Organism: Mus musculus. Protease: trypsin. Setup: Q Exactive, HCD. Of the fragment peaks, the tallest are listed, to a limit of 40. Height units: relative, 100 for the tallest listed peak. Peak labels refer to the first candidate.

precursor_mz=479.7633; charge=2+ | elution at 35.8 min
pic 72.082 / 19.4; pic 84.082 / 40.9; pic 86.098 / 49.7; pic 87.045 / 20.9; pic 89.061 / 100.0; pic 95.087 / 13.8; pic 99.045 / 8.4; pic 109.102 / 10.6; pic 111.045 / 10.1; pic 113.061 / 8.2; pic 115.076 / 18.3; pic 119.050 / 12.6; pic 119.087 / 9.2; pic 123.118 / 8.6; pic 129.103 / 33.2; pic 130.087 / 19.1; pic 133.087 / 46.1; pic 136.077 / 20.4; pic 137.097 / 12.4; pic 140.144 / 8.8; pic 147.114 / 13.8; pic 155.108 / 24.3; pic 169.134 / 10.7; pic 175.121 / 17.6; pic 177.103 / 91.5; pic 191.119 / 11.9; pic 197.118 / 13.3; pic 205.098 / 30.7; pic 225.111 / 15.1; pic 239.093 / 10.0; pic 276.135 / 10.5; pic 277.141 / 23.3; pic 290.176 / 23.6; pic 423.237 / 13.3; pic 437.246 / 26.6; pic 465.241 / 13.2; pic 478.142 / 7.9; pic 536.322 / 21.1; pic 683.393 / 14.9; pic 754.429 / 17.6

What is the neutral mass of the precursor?
It is 957.512 Da, since (m/z − 1.00728) × 2 gives that value.

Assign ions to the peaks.
| m/z | ion |
|---|---|
| 175.12 | y1 |
| 423.24 | y3 |
| 536.32 | y4 |
| 683.39 | y5 |
| 754.43 | y6 |
| 205.10 | b2 |
| 276.14 | b3 |
| 177.10 | a2 |
| 86.10 | L/I immonium |

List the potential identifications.
GFAFLTFR
Probability correct: 99%

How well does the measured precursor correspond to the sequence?
From the calculated m/z, 479.7609, an error of +5.0 ppm follows.

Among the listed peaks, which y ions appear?
y1, y3, y4, y5 and y6.

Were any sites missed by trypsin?
The peptide contains none.

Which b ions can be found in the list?
b2 and b3.